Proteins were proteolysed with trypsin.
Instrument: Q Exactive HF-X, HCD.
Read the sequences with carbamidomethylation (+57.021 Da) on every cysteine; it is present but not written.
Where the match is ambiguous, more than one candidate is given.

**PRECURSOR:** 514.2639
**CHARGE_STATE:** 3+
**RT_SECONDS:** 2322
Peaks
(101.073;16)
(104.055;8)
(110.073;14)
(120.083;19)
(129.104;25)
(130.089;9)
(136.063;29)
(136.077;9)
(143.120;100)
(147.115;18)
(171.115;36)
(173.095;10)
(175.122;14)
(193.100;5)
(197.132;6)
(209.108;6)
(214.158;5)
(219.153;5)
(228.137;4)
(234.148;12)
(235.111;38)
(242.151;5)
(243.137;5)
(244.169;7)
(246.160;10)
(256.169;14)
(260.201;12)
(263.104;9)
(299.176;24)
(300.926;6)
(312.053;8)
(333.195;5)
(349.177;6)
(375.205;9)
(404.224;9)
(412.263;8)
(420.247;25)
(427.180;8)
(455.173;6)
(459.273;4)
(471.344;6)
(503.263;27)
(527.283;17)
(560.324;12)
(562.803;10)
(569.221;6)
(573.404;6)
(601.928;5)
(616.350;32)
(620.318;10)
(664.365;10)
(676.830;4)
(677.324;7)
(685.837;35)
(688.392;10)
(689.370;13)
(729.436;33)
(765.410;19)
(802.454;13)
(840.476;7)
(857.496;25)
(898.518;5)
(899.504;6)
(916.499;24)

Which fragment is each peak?
a2: 143.120
b2: 171.115
y12^2: 685.837
y8: 916.499
y9^2: 527.283
immonium H: 110.073
y1: 175.122
y6: 689.370
y7: 802.454
y5: 560.324
y11^2: 620.318
y10^2: 562.803
immonium M: 104.055
y12-NH3^2: 677.324
y12-H2O^2: 676.830
y4: 459.273

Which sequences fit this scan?
AVMDAHNLETNGIR, probability 0.99
Likely co-fragmented peptide: AVQLIQEAR [z=2] - y2 246.160, b3 299.176, y3 375.205, b4 412.263, y4 503.263, y5 616.350, y6 729.436, y7 857.496